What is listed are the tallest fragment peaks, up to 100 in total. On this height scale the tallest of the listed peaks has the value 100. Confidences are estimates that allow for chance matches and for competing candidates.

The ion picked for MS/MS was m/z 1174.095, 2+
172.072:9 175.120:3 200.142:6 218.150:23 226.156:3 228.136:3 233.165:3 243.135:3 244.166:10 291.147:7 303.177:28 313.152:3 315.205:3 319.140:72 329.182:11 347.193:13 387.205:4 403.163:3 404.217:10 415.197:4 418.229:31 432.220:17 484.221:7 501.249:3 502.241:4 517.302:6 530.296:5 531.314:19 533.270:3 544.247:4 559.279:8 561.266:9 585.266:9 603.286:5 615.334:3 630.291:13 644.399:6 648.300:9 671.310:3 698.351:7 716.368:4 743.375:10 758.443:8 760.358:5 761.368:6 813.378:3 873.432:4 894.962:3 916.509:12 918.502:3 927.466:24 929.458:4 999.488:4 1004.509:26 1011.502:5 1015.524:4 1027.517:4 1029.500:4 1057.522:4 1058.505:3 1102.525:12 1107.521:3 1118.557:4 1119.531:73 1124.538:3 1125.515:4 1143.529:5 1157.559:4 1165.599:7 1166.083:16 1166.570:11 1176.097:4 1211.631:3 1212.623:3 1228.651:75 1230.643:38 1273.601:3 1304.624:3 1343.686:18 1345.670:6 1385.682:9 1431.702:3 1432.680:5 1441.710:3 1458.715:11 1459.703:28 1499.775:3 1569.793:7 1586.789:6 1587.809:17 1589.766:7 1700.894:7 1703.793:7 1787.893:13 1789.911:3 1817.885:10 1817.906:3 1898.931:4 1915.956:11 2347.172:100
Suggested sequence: NGFIQ[+0.9840]SLKDDPSQSANLLAEAK, 98%
Elemental formula: C101H163N27O37
Explained intensity: 60%
Bonds covered: 16 of 21
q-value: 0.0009
Species: Staphylococcus aureus
Observed mass: 2346.175 Da
Explained peaks: [(172.072, "b2"), (200.142, "y2-H2O"), (218.150, "y2"), (228.136, "int NL"), (243.135, "int IQ[+0.9840]"), (291.147, "a3"), (313.152, "int PSQ"), (319.140, "b3"), (329.182, "y3-H2O"), (347.193, "y3"), (415.197, "b4-NH3"), (418.229, "y4"), (432.220, "b4"), (531.314, "y5"), (533.270, "a5"), (544.247, "b5-NH3"), (561.266, "b5"), (585.266, "int PSQSAN"), (630.291, "b6-H2O"), (644.399, "y6"), (648.300, "b6"), (743.375, "b7-H2O"), (758.443, "y7"), (916.509, "y9"), (1004.509, "b9"), (1119.531, "b10"), (1211.631, "y12-NH3"), (1228.651, "y12"), (1343.686, "y13"), (1458.715, "y14"), (1569.793, "y15-NH3"), (1586.789, "y15"), (1703.793, "b16"), (1898.931, "y18-NH3"), (1915.956, "y18"), (2347.172, "precursor")]

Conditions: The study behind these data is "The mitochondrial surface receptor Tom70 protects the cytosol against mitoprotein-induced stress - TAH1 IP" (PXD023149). In terms of species, the sample is from Saccharomyces cerevisiae. Conditions of this sample: material: cell lysate; extract: GFP-Trap immunoprecipitate. For digestion, trypsin was used. Source instrument: Q Exactive HF. Multiply charged fragments may be listed at their singly charged m/z, since the data were charge-deconvoluted.